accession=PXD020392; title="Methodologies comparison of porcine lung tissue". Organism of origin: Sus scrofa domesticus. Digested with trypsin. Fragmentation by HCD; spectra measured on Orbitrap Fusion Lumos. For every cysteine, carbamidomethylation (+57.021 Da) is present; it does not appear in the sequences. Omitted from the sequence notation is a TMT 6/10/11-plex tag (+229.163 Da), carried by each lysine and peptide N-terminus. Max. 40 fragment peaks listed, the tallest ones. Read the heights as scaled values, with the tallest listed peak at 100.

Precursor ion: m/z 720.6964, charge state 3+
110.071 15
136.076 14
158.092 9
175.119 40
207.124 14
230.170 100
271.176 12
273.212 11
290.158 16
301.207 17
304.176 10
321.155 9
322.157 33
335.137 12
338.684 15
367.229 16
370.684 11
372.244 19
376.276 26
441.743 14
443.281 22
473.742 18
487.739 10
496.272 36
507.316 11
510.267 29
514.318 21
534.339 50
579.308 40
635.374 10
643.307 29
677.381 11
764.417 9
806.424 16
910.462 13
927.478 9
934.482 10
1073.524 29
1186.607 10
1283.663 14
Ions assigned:
175.119,y1 +R
510.267,y4 +TAY
910.462,y8
1073.524,y9 +Y
1186.607,y10 +I
367.229,b1 +H
496.272,b2 +E
643.307,b3 +M[+15.9949]
322.157,b3(2+)
370.684,b4(2+) +P
487.739,b6(2+) +PH
158.092,y1-NH3
321.155,y2-NH3
579.308,b3-CH4SO
110.071,immonium H
136.076,immonium Y
230.170,tag ion
Best hit: HEM[+15.9949]PPHIYAITDTAYR
Reliability: 99%
Error: +0.0 ppm
Intensity explained: 55%
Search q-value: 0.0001
Stretches of unproven order: P5-H6, A9-D12, T13-Y15
Further peaks fit a co-eluting peptide: AAAAYEQMK (2+), giving b2 372.244, y1 376.276, b3 443.281, y2 507.316, b4 514.318, y3 635.374, b5 677.381, y4 764.417, b6 806.424, y5 927.478, b7 934.482